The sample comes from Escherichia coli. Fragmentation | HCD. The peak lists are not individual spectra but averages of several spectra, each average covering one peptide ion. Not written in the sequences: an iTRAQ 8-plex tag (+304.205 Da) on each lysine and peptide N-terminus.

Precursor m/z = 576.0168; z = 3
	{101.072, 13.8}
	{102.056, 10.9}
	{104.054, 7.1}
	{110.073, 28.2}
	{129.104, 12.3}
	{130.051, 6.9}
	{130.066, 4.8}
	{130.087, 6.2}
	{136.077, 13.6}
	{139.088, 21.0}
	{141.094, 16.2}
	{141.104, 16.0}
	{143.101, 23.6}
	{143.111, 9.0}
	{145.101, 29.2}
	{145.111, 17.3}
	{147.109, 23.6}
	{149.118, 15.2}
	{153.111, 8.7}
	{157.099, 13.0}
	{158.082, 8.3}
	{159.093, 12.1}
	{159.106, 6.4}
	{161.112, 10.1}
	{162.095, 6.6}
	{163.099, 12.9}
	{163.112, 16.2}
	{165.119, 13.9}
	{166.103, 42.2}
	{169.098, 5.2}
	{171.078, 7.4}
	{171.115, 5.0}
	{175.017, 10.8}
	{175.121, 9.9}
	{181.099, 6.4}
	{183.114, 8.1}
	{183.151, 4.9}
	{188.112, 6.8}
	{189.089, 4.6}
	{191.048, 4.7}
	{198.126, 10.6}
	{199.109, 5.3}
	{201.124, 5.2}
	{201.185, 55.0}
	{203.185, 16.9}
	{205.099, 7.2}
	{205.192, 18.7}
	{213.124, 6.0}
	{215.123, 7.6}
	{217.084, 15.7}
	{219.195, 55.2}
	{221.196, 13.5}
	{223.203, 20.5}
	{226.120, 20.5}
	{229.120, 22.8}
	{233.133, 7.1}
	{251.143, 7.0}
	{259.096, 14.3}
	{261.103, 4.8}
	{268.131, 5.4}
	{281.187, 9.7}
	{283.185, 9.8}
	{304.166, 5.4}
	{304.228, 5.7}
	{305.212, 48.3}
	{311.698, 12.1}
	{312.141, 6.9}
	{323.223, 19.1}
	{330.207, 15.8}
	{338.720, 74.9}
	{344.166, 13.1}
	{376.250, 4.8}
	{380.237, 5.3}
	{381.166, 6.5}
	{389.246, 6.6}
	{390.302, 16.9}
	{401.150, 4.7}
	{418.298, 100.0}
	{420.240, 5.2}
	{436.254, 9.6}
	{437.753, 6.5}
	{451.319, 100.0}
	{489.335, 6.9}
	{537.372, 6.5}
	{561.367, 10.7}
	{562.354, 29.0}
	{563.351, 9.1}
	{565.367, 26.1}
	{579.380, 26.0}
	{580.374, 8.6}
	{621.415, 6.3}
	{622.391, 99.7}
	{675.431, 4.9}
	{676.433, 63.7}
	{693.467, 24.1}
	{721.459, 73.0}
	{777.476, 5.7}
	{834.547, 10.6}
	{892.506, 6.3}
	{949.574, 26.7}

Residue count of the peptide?
The peptide is 10 residues long.

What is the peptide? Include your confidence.
- IFGVIDTPQK (prob. 99%)

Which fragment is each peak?
101.072 (imm Q); 304.166 (internal FGV); 305.212 (tag ion); 330.207 (y3-NH3++); 338.720 (y3++); 380.237 (y4-H2O++); 389.246 (y4++); 390.302 (a1+); 418.298 (b1+); 437.753 (y5-H2O++); 451.319 (y1+); 537.372 (a2+); 561.367 (y2-H2O+); 562.354 (y2-NH3+); 563.351 (y2-NH3+ iso1); 565.367 (b2+); 579.380 (y2+); 580.374 (y2+ iso1); 622.391 (b3+); 676.433 (y3+); 693.467 (a4+); 721.459 (b4+); 777.476 (y4+); 834.547 (b5+); 892.506 (y5+); 949.574 (b6+)

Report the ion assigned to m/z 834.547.
That's b5+ at m/z 834.547, in other words the first 5 residues (IFGVI), charge 1+.

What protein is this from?
Cytochrome c-type protein NapC (napC, P0ABL5), residues 114 to 123.